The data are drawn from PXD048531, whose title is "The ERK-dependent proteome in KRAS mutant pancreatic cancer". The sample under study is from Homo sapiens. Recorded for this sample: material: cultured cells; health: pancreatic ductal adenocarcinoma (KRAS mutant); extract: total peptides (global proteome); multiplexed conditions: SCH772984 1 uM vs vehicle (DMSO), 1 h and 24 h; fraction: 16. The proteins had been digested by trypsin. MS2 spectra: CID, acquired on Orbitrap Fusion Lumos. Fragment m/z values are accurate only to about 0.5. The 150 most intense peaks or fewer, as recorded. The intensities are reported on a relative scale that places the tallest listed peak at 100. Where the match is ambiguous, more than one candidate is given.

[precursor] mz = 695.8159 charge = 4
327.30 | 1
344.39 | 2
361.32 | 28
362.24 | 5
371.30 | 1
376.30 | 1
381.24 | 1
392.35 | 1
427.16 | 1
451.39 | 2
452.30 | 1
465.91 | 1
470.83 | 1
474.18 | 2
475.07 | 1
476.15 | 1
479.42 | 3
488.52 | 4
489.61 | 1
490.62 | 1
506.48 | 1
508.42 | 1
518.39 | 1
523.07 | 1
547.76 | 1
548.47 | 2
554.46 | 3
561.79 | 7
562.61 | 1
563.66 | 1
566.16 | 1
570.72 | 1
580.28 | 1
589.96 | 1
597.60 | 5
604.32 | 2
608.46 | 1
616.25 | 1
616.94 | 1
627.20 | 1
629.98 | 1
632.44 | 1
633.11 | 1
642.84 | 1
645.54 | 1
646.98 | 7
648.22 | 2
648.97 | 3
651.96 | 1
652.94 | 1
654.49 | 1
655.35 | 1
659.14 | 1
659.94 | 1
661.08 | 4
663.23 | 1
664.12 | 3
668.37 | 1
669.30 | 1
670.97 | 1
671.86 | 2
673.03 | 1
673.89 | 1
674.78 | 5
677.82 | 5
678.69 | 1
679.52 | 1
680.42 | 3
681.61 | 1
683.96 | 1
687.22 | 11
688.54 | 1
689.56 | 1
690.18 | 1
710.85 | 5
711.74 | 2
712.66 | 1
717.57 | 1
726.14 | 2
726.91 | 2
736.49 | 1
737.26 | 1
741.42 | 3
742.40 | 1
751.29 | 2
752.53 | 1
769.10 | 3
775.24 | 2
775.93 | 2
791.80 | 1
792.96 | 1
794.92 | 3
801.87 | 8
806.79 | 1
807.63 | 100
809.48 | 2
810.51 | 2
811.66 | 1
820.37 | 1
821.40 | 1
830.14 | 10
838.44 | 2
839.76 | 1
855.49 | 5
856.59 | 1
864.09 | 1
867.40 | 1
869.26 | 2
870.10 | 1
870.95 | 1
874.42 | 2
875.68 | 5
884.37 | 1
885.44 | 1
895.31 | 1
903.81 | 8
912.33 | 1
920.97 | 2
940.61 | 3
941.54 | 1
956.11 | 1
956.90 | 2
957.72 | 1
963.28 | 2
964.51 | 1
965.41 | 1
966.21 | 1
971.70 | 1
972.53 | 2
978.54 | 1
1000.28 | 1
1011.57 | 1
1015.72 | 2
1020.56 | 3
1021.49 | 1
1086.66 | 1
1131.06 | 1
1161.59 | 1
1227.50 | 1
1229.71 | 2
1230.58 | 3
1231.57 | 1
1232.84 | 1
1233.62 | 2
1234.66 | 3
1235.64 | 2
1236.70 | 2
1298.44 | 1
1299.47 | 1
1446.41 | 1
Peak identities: [(361.32, "y2"), (362.24, "y2 M+1"), (488.52, "b7++"), (597.60, "b9++"), (604.32, "y4"), (646.98, "b10++"), (680.42, "b4"), (681.61, "b4 M+1"), (710.85, "b11++"), (741.42, "y5"), (742.40, "y5 M+1"), (807.63, "b19+++"), (830.14, "y13++"), (838.44, "b6"), (855.49, "b13++"), (903.81, "y14++"), (940.61, "y7"), (941.54, "y7 M+1"), (1020.56, "b16++")]
Call: (+304.21)-SGC(+57.02)AASHFAVQEC(+57.02)MAQHQDWR 0.99
Mods: a TMTpro tag on the N-terminus, carbamidomethylation on C3 and carbamidomethylation on C13
Elemental formula: C110[13C]7H175N35[15N]2O36S3
Monoisotopic mass: 2779.2338 Da
Precursor mass error: +0.2 ppm
Residues the ladder does not order: S1-A4, A5-S6, E12-C13, A15-Q16, Q18-D19, W20-R21